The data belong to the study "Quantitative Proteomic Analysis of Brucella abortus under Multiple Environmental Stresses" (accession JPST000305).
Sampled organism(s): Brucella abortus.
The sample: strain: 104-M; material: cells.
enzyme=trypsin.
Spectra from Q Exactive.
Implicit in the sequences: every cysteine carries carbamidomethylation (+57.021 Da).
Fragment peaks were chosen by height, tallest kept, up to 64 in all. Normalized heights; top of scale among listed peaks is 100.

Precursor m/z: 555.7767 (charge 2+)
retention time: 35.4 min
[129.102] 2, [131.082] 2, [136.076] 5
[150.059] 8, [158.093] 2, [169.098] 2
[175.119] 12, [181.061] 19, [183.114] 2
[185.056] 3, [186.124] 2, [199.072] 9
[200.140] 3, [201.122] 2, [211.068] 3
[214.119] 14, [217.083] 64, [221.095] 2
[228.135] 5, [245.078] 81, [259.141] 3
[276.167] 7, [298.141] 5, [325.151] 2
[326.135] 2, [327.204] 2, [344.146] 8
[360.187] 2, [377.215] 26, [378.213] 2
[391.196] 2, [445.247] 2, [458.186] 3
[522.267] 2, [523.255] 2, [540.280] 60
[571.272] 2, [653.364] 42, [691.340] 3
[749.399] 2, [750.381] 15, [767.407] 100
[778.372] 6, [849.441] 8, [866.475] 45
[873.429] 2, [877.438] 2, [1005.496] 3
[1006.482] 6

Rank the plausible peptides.
DEVNLYTTR (very high, 99%)

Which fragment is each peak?
immonium Y 136.076, y(1)-NH3 158.093, y(1) 175.119, int. VN-CO 186.124, int. NL-CO 200.140, int. VN 214.119, a(2) 217.083, int. NL 228.135, b(2) 245.078, y(2)-NH3 259.141, y(2) 276.167, b(3)-H2O 326.135, int. VNL 327.204, b(3) 344.146, y(3)-NH3 360.187, y(3) 377.215, int. NLY 391.196, b(4) 458.186, y(4)-H2O 522.267, y(4)-NH3 523.255, y(4) 540.280, b(5) 571.272, y(5) 653.364, y(6)-H2O 749.399, y(6)-NH3 750.381, y(6) 767.407, y(7)-NH3 849.441, y(7) 866.475

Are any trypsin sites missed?
Count: 0.